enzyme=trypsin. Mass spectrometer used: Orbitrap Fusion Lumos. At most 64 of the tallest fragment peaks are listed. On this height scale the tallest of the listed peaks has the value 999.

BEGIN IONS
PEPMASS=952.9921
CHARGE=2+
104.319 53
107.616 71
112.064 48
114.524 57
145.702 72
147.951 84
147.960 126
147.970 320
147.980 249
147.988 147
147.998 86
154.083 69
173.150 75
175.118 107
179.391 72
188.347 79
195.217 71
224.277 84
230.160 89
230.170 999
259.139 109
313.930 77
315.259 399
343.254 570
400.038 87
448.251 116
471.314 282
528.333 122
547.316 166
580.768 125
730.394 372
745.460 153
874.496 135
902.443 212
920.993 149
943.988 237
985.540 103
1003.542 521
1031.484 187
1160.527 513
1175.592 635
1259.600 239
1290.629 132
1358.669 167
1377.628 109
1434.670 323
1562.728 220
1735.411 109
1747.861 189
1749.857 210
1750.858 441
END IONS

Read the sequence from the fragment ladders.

In neutral form, the 2+ precursor at m/z 952.9921 has a mass of 1903.970 Da.

y fragments, read from the C-terminus, starting with one water and one proton (19.018):
y1 175.118: +156.100 = R
y ion 448.251: +273.133 = a gap (residues unknown)
y ion 547.316: +99.065 = V
y ion 745.460: +198.144 = a gap consistent with V + V
y ion 874.496: +129.036 = E
y ion 1003.542: +129.046 = E
y ion 1175.592: +172.050 = a gap that fits D + G (order open)
y ion 1290.629: +115.037 = D
y ion 1434.670: +144.041 = a gap that fits G + S (order open)
y ion 1562.728: +128.058 = Q
Last y ion to MH+: 342.25 = L/I with the terminal +229.16

b series, N-terminal end first, starting from the mass of a proton (1.007):
b1 343.254: +342.247 = L/I with the terminal +229.16
b2 471.314: +128.060 = Q
b3 528.333: +57.019 = G
b5 730.394: +202.061 = a gap that fits A + M, or C + V, or D + S (order open)
b7 902.443: +172.049 = a gap that fits D + G (order open)
b8 1031.484: +129.041 = E
b9 1160.527: +129.043 = E
b10 1259.600: +99.073 = V
b11 1358.669: +99.069 = V

Given the precursor mass, the b ion at 528.333 and the y ion at 1290.629 break bonds that are 87.02 apart: S

These steps get as far as (+229.16)-LQGSD[172.049 Da]EEVVV[273.133 Da]R, leaving the gaps open. Mass does not tell L from I, so L stands for either.

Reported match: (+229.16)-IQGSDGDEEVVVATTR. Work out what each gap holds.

GD accounts for the 172.049 gap (calc. 172.048).
ATT accounts for the 273.133 gap (calc. 273.132).
The whole peptide comes to 1903.969 Da, against 1903.970 measured.

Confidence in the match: high
Peak annotations: intact tag = 230.17 | y11 = 1175.59 | b1 = 343.25 | y9 = 1003.54 | b9 = 1160.53 | a1 = 315.26 | b5 = 730.39 | y14 = 1434.67 | b2 = 471.31 | b10 = 1259.60 | precursor-18^2 = 943.99 | y15 = 1562.73 | b7 = 902.44 | b8 = 1031.48 | b11 = 1358.67 | y5 = 547.32 | y7 = 745.46 | y8 = 874.50 | y12 = 1290.63 | b3 = 528.33 | y4 = 448.25 | y2-17 = 259.14 | y1 = 175.12 | y9-18 = 985.54